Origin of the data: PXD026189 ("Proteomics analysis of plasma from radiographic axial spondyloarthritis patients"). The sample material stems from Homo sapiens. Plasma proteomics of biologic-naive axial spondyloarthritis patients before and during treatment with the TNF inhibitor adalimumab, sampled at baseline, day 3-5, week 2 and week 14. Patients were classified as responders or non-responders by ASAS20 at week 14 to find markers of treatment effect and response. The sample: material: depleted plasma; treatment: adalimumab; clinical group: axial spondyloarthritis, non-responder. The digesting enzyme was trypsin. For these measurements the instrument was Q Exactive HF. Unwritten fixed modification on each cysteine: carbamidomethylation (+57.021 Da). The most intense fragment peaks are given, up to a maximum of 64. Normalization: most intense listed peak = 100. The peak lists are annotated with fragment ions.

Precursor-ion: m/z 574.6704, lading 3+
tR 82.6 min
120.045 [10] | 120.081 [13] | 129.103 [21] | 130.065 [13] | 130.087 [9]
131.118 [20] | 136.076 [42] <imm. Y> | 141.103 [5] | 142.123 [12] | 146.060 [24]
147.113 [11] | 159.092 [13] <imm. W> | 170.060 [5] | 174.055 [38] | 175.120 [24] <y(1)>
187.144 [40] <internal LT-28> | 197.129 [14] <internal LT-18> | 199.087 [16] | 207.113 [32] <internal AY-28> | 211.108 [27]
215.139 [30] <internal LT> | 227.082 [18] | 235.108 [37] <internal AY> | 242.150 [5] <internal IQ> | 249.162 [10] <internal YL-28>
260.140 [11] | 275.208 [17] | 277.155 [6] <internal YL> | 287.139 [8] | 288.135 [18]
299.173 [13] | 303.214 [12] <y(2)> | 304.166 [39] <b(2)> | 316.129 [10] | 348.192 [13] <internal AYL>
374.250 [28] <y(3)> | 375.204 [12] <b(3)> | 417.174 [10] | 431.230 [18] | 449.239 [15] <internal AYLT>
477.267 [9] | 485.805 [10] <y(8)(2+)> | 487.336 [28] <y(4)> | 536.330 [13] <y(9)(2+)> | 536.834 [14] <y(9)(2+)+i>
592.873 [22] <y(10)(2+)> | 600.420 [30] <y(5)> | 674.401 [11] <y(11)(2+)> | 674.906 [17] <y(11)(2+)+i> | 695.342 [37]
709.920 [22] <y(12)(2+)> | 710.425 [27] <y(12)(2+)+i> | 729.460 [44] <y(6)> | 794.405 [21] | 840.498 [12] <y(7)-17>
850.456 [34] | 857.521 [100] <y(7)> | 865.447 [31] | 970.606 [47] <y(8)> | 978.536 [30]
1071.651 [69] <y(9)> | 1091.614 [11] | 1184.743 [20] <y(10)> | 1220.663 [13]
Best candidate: LW[Trp->Kynurenin]AYLTIQELLAKR 90%
Elemental formula: C81H132N20O21 | Monoisotopic mass: 1720.9876 Da | Precursor error: +1.0 ppm | Intensity explained: 62% | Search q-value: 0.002 | Source protein: Inter-alpha-trypsin inhibitor heavy chain H1 (ITIH1, P19827) | Protein's organism: Homo sapiens | Observed mass: 1720.989 Da | Residues the ladder does not order: L1-W2